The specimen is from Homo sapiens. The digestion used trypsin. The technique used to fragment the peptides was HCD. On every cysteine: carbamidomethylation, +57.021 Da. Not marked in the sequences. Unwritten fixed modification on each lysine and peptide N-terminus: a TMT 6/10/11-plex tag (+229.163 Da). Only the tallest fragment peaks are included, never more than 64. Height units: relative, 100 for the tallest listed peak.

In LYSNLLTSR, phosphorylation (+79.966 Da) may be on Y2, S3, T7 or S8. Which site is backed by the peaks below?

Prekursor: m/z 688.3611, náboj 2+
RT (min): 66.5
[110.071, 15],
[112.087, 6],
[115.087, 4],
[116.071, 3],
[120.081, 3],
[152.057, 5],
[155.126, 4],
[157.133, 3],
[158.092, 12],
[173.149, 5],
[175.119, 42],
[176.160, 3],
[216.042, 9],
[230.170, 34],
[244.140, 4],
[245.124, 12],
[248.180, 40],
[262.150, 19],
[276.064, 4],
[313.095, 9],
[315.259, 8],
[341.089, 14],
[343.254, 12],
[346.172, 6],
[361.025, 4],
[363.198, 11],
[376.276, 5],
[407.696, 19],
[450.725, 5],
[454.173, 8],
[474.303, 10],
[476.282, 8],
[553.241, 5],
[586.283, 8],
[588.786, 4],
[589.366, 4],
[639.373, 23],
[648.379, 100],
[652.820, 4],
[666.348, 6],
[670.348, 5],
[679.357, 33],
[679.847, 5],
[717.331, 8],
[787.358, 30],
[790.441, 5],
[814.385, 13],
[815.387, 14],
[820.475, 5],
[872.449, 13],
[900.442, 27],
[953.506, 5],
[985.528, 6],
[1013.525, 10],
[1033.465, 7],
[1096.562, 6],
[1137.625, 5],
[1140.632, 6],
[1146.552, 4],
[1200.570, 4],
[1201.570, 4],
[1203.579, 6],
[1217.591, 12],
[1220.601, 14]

The assignment to Y2 agrees with b2 at 586.283 and y7 at 790.441, while the assignment to S3 does not. Ion evidence (y3 at 363.198, b4 at 787.358 and b5 at 900.442) fits Y2, not T7. The evidence from y2 at 262.150, b4 at 787.358 and b5 at 900.442 fits Y2 and not S8. Position of the modification: Y2. Written out: LY(ph)SNLLTSR.

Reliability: 99%
Peaks accounted for: Imm-R-NH3 112.087 | y1-NH3 158.092 | y1 175.119 | Imm-Y(ph) 216.042 | cleaved tag 230.170 | y2-H2O 244.140 | y2-NH3 245.124 | y2 262.150 | a1 315.259 | b1 343.254 | y3-NH3 346.172 | y3 363.198 | y4 476.282 | b2 586.283 | y5 589.366 | parent-H3PO4 2+ 639.373 | parent-H2O 2+ 679.357 | parent-NH3 2+ 679.847 | b4 787.358 | y7 790.441 | a5 872.449 | b5 900.442 | a6 985.528 | b6 1013.525 | y8 1033.465 | b7-H2O 1096.562